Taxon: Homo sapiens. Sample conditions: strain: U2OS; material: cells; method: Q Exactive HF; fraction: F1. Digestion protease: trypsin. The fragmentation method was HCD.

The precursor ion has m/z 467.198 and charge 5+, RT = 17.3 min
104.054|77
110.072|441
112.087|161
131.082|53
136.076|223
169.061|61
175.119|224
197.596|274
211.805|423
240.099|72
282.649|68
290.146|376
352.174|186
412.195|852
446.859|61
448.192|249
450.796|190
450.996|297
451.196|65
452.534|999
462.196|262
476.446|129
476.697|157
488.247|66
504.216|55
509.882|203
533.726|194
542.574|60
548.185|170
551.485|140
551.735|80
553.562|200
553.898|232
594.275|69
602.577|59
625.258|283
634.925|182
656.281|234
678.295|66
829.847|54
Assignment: EGSRPM(+15.99)MGDHRDGQHYGDDR
Match confidence: favoured
Runners-up: EGSRPMM(+15.99)GDHRDGQHYGDDR (outside chance)
Organism: Homo sapiens
Measured neutral mass: 2330.954 Da
Peak annotations, taking the likeliest candidate:
y1: 175.119
y2: 290.146
y4: 462.196
y5: 625.258
y11 2+: 678.295
y11 3+: 452.534
y13 3+: 509.882
y14 2+: 829.847
y14 3+: 553.562
y15 3+: 602.577
y16 3+: 634.925
b2-H2O: 169.061
b4-H2O: 412.195
b6-H2O: 656.281
PM(+15.99)MGD internal: 548.185
Imm-M: 104.054
Imm-H: 110.072
Imm-R-NH3: 112.087
Imm-Y: 136.076
y14 3+ M+1: 553.898